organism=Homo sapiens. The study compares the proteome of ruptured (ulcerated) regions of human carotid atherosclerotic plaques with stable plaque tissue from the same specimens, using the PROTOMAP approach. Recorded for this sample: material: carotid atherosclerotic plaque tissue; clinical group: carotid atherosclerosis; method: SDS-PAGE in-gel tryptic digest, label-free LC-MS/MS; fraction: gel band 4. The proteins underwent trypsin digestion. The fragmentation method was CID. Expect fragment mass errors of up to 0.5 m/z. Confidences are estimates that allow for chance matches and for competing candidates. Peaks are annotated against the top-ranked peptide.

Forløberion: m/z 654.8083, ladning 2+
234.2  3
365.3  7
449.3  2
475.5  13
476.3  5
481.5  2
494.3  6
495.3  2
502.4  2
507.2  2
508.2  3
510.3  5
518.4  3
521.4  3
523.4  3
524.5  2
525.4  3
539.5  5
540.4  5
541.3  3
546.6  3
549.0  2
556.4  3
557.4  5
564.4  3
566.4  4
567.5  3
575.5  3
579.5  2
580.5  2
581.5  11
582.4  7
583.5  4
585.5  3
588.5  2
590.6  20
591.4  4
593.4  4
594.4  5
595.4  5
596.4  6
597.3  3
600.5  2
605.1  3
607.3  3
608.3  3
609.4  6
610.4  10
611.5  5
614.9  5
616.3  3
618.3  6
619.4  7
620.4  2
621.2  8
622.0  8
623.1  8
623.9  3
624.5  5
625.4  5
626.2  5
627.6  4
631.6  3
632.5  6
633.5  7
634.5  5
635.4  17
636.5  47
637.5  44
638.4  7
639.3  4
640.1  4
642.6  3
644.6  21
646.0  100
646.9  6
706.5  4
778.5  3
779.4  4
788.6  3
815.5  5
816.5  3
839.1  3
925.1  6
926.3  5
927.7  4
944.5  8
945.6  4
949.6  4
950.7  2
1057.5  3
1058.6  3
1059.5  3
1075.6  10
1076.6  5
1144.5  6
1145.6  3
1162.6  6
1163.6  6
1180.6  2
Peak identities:
mz,ion
234.2,y2+ +SK
365.3,y3+ +M
494.3,y4+ +E
779.4,y6+ +RQ(+0.98)
475.5,y8++ +GL
590.6,y10++ +TE
815.5,b7+
944.5,b8+ +E
1075.6,b9+ +M
581.5,y10-H2O++
1057.5,b9-H2O+
1058.6,b9-NH3+
1144.5,b10-H2O+
646.0,parent-H2O++
495.3,y4+ M+1
816.5,b7+ M+1
945.6,b8+ M+1
1059.5,b9-NH3+ M+1
1076.6,b9+ M+1
Peptide: ETEGLRQ(+0.98)EMSK
Match confidence: 90%
Modified residues: deamidation on Q7
Theoretical neutral mass: 1307.6027 Da
Error: -0.5 ppm
Backbone bonds with an ion: 6 of 10
Source protein: Apolipoprotein A-I (APOA1, P02647)
Residues: 102-112
Protein's organism: Homo sapiens
Neutral mass: 1307.602 Da
Order taken from the database: T2-E3, G4-L5, R6-Q7, S10-K11